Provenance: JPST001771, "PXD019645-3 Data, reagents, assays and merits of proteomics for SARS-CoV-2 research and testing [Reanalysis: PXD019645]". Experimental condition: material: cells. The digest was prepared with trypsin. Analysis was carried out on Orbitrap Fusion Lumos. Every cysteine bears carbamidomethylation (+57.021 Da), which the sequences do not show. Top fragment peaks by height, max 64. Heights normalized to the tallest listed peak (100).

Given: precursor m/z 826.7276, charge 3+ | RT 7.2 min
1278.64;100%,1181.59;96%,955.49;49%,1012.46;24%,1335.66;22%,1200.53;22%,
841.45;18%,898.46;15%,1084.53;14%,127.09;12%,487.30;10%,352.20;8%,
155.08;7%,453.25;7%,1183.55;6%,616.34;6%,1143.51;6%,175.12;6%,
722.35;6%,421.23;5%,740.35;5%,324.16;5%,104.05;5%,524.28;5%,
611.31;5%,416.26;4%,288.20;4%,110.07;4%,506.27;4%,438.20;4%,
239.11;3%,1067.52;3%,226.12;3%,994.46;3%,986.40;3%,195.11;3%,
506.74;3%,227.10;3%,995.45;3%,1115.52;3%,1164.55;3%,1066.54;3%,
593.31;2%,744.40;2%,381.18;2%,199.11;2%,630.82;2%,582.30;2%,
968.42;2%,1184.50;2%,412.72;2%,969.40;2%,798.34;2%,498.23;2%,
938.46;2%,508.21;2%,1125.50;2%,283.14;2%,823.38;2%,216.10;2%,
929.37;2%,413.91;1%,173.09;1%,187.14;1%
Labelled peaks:
1278.64: y12
1181.59: y11
955.49: y9
1012.46: b10
1335.66: y13
1200.53: b12
841.45: y7
898.46: y8
1084.53: y10
127.09: internal-GP-CO
487.30: y4
352.20: b3
155.08: internal-GP
453.25: b4
616.34: y5
1143.51: b11
175.12: y1
722.35: b7-H2O
421.23: y7^2+
740.35: b7
324.16: internal-PPE
104.05: Imm-M
524.28: b5
611.31: b6
416.26: y3
288.20: y2
110.07: Imm-H
506.27: b5-H2O
438.20: internal-PPEGG
239.11: internal-HT
1067.52: y10-NH3
226.12: internal-PQ
994.46: b10-H2O
195.11: internal-PP
506.74: b10^2+
227.10: internal-PE
995.45: b10-NH3
1115.52: a11
1164.55: y11-NH3
1066.54: y10-H2O
593.31: b6-H2O
744.40: y6
381.18: internal-GPPE
199.11: internal-PE-CO
630.82: y12-H2O^2+
582.30: y11-H2O^2+
412.72: y7-NH3^2+
498.23: b10-NH3^2+
938.46: y9-NH3
1125.50: b11-H2O
283.14: internal-GPQ
823.38: b8-H2O
216.10: internal-TN
173.09: internal-TA
187.14: a2
Call: TIHTASETNGMGPPEGGPQEAQLR (0.99)
Molecular formula: C102H164N32O38S; Calculated mass: 2477.1605 Da; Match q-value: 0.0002; Stretches of unproven order: T1-H3, T8-G10